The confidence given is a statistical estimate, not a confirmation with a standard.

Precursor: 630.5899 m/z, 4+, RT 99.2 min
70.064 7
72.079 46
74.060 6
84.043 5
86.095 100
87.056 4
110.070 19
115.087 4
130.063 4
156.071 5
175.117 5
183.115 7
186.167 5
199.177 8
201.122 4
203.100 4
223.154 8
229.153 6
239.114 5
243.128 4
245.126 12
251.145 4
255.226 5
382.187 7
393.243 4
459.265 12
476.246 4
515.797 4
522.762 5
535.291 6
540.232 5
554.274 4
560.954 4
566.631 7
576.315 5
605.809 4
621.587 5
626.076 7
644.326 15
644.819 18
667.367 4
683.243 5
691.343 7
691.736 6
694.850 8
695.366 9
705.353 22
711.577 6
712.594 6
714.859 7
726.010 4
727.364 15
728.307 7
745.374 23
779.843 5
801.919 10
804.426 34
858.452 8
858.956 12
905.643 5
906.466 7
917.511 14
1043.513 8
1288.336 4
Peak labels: 175.12 y1 +R, 476.25 y4 +TAE, 906.47 y8, 1043.51 y9 +H, 644.33 y11^2 +PF, 694.85 y12^2 +T, 745.37 y13^2 +T, 801.92 y14^2 +I, 858.45 y15^2 +L, 251.15 b2 +HI, 576.32 b5 +PDL, 705.35 b6 +E, 804.43 b7 +V, 917.51 b8 +L, 459.27 b8^2, 515.80 b9^2 +I, 223.15 a2, 626.08 p-H2O^4, 201.12 VT internal, 203.10 TT internal, 245.13 PF internal, 382.19 PFH internal, 667.37 PDLEVL internal, 70.06 immonium P, 72.08 immonium V, 74.06 immonium T, 84.04 immonium E-H2O, 86.10 immonium L/I, 110.07 immonium H, 858.96 y15^2 isotope
Hits:
1) HIPDLEVLITTPFHPAYVTAER (prob. 0.99)
PTMs: none
Precursor error: +3.4 ppm
Intensity explained: 67%
Backbone bonds with an ion: 12 of 21
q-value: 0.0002
Source protein: Formate dehydrogenase, mitochondrial (L484_008428, W9SX88)
Neutral mass: 2518.330 Da

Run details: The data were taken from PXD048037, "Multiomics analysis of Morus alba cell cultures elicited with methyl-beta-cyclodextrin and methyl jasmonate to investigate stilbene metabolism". The sample analysed here came from Morus alba. Conditions of this sample: material: suspension culture cells; extract: total protein, phenol extraction, tryptic digest. Cleavage enzyme: trypsin. Instrument: 6550 iFunnel Q-TOF LC/MS, CID.